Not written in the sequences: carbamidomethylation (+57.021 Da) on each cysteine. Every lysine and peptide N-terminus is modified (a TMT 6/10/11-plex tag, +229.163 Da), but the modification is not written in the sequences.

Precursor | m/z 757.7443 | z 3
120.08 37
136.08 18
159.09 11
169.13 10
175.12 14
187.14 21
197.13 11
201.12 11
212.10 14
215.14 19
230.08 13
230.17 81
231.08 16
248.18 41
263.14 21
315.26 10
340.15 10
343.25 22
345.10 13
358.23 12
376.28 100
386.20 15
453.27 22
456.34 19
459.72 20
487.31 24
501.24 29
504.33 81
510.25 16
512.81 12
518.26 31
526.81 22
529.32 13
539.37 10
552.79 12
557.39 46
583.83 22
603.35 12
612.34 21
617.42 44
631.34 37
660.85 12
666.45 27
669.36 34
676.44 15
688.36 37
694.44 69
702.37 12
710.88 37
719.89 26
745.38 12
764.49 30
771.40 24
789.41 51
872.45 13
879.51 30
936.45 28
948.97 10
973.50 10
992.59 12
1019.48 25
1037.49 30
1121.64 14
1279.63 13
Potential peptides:
1) QCIGTM(ox)TIEIDFLQK, probability 0.99
Mods: oxidation on M6
Calculated monoisotopic mass: 2270.2056 Da
Mass error: +2.4 ppm
Intensity explained: 52%
Bonds covered: 14 of 14
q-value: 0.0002
Protein: Vesicle-fusing ATPase (NSF, P46459)
Observed mass: 2270.211 Da
Fragment annotation:
376.28 y1
504.33 y2
617.42 y3
764.49 y4
879.51 y5
992.59 y6
1121.64 y7
358.23 b1
518.26 b2
631.34 b3
688.36 b4
789.41 b5
936.45 b6
1037.49 b7
1279.63 b9
487.31 y2-NH3
771.40 b5-H2O
872.45 b6-CH4SO
973.50 b7-CH4SO
1019.48 b7-H2O
603.35 a3
187.14 internal TI-CO
197.13 internal TI-H2O
215.14 internal TI
120.08 immonium F
230.17 tag ion

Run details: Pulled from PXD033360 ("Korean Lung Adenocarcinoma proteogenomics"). Species of origin: Homo sapiens. Conditions of this sample: material: lung tissue; clinical group: never-smoker lung adenocarcinoma without EGFR or ALK alteration; extract: tryptic peptides, high-pH reversed-phase fraction, global proteome; fraction: 24. The protease here was trypsin. The measurements used Q Exactive as the mass spectrometer and HCD for fragmentation.